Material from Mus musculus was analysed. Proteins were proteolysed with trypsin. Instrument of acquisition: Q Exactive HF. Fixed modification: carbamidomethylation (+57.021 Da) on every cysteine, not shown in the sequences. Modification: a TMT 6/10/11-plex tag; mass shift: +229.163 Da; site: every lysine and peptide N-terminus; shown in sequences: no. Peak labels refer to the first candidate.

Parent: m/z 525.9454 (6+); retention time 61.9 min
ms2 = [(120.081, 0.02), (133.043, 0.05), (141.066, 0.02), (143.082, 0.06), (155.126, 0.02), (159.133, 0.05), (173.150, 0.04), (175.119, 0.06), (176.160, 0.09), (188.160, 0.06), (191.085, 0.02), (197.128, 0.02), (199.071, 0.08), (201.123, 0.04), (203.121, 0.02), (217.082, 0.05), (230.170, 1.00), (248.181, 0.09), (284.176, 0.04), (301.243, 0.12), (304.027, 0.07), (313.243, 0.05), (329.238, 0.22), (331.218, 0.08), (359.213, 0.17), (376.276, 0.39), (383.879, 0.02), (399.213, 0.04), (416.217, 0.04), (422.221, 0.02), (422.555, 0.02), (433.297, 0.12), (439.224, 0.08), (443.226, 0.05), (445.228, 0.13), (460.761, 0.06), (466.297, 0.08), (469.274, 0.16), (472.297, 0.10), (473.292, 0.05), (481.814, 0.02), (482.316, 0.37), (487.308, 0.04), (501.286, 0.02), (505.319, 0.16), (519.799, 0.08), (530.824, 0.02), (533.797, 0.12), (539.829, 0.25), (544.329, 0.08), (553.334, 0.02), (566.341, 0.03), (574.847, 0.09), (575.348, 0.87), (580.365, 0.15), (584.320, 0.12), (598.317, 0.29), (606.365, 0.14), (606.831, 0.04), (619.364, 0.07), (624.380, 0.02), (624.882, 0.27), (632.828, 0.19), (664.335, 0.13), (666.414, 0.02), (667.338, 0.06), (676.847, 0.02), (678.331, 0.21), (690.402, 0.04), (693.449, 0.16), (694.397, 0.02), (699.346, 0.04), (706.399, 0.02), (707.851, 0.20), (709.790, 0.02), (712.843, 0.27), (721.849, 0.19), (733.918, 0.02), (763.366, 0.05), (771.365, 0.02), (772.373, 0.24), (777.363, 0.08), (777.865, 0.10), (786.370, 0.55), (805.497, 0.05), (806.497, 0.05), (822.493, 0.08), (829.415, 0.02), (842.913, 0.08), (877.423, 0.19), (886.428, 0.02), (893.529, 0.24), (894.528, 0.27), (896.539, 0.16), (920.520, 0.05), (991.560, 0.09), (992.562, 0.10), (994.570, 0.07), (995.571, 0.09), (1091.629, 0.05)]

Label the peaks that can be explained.
imm. C(cam) = 133.043 | internal-SE-H2O = 199.071 | internal-TV = 201.123 | internal-SE = 217.082 | intact tag = 230.170 | b3++ = 284.176 | a1 = 301.243 | b1 = 329.238 | y1 = 376.276 | b8+++ = 399.213 | b6-NH3++ = 460.761 | b2 = 466.297 | b6++ = 469.274 | internal-DK = 473.292 | y4++ = 482.316 | y2-H2O = 487.308 | y2 = 505.319 | y5-H2O++ = 530.824 | b7++ = 533.797 | y5++ = 539.829 | internal-ADK = 544.329 | y6-H2O++ = 566.341 | y6++ = 575.348 | b8++ = 598.317 | y3 = 606.365 | y7++ = 624.882 | b4 = 666.414 | b9++ = 678.331 | y8++ = 690.402 | b10-H2O++ = 712.843 | b10++ = 721.849 | y9++ = 733.918 | b11-H2O++ = 777.363 | b11-H2O++ 13C = 777.865 | b11++ = 786.370 | b12++ = 842.913 | b13-H2O++ = 877.423 | b13++ = 886.428 | b6-NH3 = 920.520

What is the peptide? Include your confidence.
VHTVRDEECSELSMVADKTEK (prob. 0.99)

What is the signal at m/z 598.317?
m/z 598.317 represents b8++, namely the first 8 residues (VHTVRDEE), charge 2+.

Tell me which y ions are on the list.
y1, y2, y3, y4, y5, y6, y7, y8 and y9.

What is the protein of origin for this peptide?
Major urinary protein 17 (Mup17, B5X0G2), residues 74 to 94 (shared; other genes: 4).

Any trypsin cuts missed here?
Yes, 2; the enzyme did not cut after R5 and K18.